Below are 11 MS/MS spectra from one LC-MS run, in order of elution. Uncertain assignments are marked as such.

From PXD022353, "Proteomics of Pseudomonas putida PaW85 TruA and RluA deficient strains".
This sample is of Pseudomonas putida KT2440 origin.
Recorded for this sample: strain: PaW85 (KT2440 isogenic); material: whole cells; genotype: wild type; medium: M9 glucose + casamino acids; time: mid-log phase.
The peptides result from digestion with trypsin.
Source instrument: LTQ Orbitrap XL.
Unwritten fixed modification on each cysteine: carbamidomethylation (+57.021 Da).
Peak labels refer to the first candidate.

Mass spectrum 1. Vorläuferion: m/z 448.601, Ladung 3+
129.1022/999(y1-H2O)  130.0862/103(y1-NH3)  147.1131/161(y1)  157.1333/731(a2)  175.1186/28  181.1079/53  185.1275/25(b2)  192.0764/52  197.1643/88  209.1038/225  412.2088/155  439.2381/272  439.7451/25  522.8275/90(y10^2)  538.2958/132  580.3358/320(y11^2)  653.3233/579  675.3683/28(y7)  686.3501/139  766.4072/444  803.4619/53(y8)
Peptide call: AIDKLKADGTLAK (45%) / ALDKLKADGTLAK (45%)
Mass alone cannot separate the I and L versions.

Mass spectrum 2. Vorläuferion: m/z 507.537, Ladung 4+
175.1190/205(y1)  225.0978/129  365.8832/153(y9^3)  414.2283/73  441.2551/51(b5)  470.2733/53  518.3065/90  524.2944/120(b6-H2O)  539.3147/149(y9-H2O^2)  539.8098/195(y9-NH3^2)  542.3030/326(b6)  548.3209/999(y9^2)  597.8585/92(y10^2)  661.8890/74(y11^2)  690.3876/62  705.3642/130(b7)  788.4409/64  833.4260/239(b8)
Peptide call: RVGGATYQVPVEVRPSRR (90%)

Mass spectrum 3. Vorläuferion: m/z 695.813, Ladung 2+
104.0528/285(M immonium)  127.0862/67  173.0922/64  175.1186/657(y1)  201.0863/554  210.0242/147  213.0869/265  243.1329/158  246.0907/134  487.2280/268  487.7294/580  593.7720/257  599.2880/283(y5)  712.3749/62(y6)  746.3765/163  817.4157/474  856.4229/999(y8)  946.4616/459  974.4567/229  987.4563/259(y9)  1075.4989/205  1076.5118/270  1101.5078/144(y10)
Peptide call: ASMNMGSLSEAHR (99%)

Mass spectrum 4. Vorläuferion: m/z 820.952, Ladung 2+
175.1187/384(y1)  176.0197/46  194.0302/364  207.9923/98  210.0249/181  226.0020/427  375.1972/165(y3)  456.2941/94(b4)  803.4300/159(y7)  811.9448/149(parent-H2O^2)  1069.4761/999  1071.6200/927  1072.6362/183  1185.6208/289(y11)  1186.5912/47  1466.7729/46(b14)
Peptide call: LVSRPVGEVLSEAER (90%)

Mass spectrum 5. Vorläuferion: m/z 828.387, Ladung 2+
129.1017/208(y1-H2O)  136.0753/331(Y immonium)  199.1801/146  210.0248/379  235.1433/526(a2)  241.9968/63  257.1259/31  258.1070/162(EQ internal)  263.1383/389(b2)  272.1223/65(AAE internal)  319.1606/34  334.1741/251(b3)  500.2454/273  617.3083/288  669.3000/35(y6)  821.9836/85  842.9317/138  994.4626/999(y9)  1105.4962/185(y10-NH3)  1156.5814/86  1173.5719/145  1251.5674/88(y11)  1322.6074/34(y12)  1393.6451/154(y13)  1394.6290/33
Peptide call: YVAAEQPLDCAGSFK (90%)

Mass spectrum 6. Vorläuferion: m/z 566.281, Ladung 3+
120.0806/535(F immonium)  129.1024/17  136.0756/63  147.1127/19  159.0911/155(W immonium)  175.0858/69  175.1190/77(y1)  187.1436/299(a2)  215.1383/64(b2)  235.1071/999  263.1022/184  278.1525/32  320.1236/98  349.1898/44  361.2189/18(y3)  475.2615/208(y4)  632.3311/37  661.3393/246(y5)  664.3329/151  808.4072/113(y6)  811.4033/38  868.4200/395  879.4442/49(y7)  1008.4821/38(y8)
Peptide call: TLSGQTTEAFWNSVR (99%)
Looks chimeric with: DFGFSDIAMK (2+), giving y1 = 147.1127, b2 = 263.1022, y2 = 278.1525, b3 = 320.1236, y3 = 349.1898, y6 = 664.3329, y7 = 811.4033, y8 = 868.4200

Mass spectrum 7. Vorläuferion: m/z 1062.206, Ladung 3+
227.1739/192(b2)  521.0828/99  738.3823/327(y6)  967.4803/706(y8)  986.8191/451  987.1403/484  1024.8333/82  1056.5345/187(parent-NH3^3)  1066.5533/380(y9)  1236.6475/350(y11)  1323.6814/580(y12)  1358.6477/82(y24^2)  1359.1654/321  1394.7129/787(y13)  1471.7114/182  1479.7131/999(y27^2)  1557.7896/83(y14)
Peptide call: IIGNATDEVKEIESQYASGLVTQGEKYNK (90%)

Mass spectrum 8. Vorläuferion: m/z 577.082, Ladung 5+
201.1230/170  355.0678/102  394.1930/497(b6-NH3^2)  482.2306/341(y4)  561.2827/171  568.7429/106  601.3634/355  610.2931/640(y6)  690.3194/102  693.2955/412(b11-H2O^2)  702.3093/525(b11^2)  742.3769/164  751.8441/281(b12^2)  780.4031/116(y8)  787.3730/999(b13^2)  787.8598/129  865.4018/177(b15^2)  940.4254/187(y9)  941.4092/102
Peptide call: EPFRHHSYFSDVAVGVICGLGASGYR (90%)

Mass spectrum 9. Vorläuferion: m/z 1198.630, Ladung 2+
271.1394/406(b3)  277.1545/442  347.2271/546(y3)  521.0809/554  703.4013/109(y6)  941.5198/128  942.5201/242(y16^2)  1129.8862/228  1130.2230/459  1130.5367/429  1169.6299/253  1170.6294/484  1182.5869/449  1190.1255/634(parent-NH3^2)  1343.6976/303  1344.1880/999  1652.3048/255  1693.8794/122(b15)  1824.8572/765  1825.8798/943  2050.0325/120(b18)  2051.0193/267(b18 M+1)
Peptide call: AQAIEALQNSPLRWDQLDSLK (60%) / another sequence or form (40%)

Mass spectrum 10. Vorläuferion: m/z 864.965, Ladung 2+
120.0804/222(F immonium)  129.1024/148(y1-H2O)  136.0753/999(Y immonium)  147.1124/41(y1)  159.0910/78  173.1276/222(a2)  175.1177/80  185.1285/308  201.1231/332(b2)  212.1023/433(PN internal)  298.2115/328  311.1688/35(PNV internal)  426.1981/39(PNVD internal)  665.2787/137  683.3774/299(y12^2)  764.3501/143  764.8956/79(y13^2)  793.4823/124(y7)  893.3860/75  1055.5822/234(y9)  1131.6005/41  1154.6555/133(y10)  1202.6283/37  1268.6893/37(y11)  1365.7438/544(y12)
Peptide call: SLYPNVDFYSGIILK (99%)

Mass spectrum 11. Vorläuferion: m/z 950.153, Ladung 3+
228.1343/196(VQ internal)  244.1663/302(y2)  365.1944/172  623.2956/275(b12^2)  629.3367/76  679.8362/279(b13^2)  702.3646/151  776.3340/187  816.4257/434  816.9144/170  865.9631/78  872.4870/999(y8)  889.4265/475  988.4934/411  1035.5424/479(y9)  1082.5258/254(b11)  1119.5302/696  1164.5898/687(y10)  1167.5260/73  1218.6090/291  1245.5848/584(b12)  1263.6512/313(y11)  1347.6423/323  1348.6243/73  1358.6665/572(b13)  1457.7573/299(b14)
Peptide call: EGGVTAHPYGLYLVQVEYPEAFALPK (90%)